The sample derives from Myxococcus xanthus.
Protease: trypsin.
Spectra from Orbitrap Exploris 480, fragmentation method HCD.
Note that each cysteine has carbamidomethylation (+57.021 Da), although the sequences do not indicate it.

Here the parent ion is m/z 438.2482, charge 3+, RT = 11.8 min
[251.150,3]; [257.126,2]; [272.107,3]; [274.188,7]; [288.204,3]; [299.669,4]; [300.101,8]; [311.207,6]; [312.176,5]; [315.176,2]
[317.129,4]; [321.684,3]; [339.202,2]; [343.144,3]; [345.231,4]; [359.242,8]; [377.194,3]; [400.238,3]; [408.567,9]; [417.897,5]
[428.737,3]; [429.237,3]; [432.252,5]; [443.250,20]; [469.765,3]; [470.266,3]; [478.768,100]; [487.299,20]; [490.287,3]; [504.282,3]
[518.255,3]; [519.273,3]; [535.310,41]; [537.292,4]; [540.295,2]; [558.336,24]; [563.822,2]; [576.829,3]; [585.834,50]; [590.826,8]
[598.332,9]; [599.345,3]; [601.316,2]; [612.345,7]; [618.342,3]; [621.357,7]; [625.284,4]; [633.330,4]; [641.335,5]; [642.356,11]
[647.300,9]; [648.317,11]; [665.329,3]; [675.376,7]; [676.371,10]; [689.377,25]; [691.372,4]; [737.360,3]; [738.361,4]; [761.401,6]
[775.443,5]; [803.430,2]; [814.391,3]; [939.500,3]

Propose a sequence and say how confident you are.
AATLASRPAEAVR (0.99)

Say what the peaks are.
274.188 y2, 315.176 int ASR, 321.684 y6++, 339.202 b4-H2O, 443.250 y8++, 469.765 y9-H2O++, 470.266 y9-H2O++ 13C, 478.768 y9++, 535.310 y10++, 576.829 y11-H2O++, 585.834 y11++, 612.345 y12-H2O++, 621.357 y12++, 642.356 y6, 939.500 y9-NH3
Likely also present: ANMAQAIR (2+, m/z 437.73): 288.204 y2, 317.129 b3, 359.242 y3, 487.299 y4, 558.336 y5, 689.377 y6